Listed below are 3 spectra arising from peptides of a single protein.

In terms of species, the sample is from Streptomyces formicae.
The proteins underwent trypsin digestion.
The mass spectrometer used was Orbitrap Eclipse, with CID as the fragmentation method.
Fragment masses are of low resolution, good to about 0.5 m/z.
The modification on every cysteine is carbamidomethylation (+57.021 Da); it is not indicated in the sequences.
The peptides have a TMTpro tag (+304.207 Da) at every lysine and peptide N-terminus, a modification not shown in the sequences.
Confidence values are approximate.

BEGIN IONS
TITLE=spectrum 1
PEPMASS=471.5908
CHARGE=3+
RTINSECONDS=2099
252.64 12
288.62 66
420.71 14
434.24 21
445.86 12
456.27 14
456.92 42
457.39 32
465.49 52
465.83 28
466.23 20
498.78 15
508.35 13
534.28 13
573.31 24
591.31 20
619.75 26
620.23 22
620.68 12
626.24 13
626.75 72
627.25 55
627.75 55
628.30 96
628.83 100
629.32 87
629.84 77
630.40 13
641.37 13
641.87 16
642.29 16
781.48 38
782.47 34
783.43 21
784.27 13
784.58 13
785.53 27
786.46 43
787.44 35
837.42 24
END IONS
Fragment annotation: 573.31 [y6] | 837.42 [y8] | 288.62 [b2++] | 420.71 [b4++] | 498.78 [b6++] | 534.28 [b7++] | 591.31 [b8++] | 619.75 [b9++] | 465.49 [prec-H2O+++]
Putative IDs:
1. RDYTVGANGR (0.99)

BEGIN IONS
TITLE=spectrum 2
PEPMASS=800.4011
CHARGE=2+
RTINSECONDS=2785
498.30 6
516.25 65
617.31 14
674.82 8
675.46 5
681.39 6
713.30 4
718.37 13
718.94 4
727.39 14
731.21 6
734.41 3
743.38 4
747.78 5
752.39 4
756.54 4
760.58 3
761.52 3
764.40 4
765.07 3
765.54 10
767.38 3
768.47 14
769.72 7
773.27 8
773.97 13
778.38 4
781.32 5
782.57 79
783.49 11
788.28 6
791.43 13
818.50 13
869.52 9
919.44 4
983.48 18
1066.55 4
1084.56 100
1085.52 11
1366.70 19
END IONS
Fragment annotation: 516.25 [y5] | 617.31 [y6] | 731.21 [y7] | 919.44 [y9] | 681.39 [b3] | 768.47 [b4] | 869.52 [b5] | 983.48 [b6] | 1084.56 [b7] | 1366.70 [b10] | 498.30 [y5-H2O] | 713.30 [y7-H2O] | 1066.55 [b7-H2O] | 791.43 [prec-H2O++] | 1085.52 [b7 13C]
Putative IDs:
1. VNYSTNTPGQSQ (0.99)

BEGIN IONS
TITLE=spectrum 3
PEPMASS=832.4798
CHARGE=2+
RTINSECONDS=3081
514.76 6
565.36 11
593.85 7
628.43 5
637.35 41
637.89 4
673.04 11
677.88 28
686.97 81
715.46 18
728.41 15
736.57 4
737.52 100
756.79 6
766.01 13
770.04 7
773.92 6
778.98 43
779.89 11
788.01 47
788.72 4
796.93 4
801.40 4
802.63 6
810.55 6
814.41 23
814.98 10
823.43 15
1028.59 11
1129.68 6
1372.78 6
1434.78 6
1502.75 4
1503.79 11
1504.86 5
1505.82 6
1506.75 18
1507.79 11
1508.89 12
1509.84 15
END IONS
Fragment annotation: 737.52 [b1] | 1028.59 [b4] | 1129.68 [b5] | 565.36 [b5++] | 593.85 [b6++] | 637.35 [b7++] | 1372.78 [b8] | 686.97 [b8++] | 788.01 [b10++] | 778.98 [b10-H2O++] | 823.43 [prec-H2O++]
Putative IDs:
1. KGYATGSVTTA (0.99)

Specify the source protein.
Alkaline phosphatase (KY5_4199c, A0A291QCJ4).

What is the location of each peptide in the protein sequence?
RDYTVGANGR (71-80), KGYATGSVTTA (147-157), VNYSTNTPGQSQ (411-422).

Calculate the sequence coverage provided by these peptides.
33 of 461 residues; coverage 7%.